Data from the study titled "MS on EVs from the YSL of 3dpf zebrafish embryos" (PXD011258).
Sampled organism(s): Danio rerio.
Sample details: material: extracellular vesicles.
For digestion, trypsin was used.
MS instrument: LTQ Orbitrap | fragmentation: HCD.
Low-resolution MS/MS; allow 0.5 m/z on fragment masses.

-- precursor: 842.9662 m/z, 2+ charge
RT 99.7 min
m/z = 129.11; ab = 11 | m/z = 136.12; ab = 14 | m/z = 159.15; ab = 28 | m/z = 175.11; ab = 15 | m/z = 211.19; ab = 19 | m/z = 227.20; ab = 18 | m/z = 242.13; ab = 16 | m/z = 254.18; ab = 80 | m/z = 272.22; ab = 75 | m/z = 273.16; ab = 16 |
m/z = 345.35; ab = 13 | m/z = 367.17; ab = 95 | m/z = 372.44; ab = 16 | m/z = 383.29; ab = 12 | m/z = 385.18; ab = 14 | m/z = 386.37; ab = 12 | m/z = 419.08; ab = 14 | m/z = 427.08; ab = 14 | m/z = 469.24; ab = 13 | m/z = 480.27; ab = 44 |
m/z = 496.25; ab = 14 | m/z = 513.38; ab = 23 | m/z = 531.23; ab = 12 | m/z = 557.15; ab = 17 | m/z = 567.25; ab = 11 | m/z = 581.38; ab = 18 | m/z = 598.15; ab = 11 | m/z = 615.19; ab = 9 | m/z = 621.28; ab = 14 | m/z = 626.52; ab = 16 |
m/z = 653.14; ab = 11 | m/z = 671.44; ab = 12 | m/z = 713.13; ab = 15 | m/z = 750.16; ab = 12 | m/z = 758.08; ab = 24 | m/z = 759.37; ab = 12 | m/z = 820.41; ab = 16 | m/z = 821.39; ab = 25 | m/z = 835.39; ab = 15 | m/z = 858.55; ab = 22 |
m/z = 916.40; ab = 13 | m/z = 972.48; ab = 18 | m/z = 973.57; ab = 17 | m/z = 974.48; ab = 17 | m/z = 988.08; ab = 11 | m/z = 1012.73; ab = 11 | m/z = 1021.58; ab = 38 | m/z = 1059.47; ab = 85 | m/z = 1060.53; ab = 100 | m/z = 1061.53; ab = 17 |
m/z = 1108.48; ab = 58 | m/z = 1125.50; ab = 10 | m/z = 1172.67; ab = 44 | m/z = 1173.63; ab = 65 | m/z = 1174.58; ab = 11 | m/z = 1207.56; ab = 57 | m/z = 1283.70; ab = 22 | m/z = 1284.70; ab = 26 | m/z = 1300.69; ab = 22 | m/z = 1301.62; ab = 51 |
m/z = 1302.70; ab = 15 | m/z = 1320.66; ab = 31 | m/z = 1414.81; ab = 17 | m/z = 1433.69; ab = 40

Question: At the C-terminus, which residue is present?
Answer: Arginine [R].

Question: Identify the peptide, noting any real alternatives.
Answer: TGLLQLSDVQVADVAR, almost certain, 99%

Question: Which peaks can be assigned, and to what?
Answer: 175.11 = y1, 345.35 = y3, 531.23 = y5, 972.48 = y9, 1059.47 = y10, 1172.67 = y11, 1300.69 = y12, 159.15 = b2, 272.22 = b3, 385.18 = b4, 513.38 = b5, 626.52 = b6, 1283.70 = y12-NH3, 254.18 = b3-H2O, 496.25 = b5-NH3

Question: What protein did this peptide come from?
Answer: Activating signal cointegrator 1 complex subunit 3 (snrnp200, B0S754), residues 1990 to 2005.

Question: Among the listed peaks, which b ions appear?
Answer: b2, b3, b4, b5 and b6.

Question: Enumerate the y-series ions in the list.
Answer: y1, y3, y5, y9, y10, y11 and y12.

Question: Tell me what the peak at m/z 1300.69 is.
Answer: At m/z 1300.69: y12, corresponding to the last 12 residues (QLSDVQVADVAR), charge 1+.